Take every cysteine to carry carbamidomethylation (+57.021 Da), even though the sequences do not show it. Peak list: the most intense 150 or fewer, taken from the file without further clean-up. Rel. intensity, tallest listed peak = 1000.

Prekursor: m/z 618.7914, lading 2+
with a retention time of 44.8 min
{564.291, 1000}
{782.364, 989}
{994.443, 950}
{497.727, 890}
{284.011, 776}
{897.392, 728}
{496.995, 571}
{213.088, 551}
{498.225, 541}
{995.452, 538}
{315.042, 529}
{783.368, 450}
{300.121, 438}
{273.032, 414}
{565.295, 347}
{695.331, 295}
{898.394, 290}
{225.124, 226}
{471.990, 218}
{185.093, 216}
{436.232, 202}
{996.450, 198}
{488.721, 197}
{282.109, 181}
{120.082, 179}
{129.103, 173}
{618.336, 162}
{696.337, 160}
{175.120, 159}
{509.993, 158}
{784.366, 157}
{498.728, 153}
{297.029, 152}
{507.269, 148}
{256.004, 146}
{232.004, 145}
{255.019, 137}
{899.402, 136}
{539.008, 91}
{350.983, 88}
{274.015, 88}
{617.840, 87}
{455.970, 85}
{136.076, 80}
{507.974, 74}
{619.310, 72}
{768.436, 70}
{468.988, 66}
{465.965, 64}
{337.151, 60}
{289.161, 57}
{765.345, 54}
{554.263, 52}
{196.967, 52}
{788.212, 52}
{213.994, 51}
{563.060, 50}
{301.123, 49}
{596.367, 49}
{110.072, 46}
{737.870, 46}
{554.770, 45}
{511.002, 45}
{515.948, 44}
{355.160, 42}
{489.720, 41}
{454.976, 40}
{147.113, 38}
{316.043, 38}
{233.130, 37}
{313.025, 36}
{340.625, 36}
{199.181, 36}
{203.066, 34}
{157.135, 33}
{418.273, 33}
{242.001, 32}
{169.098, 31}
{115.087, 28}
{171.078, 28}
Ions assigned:
y1 175.120
y2 289.161
y3 436.232
y4 507.269
y5 564.291
y6 695.331
y7 782.364
y8 897.392
y9 994.443
y9++ 497.727
y10++ 554.263
y9-H2O++ 488.721
b2-H2O 225.124
int PD-CO 185.093
int DS 203.066
int PD 213.088
int PDS-H2O 282.109
int PDS 300.121
immonium F 120.082
int PDS iso1 301.123
y9++ iso1 498.225
y9++ iso2 498.728
y5 iso1 565.295
y6 iso1 696.337
y7 iso1 783.368
y7 iso2 784.366
y8 iso1 898.394
y8 iso2 899.402
y9 iso1 995.452
y9 iso2 996.450
Match: (ac)-SLPDSMGAFNR, probability 99%
PTMs: acetylation on the N-terminus
Formula: C52H81N15O18S
Cleavages seen: 10 of 10
Source protein: Transmembrane protein 255A (TMEM255A, Q5JRV8)
Protein positions: 14-24

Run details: Origin (species): Homo sapiens. Ion dissociation was performed by HCD.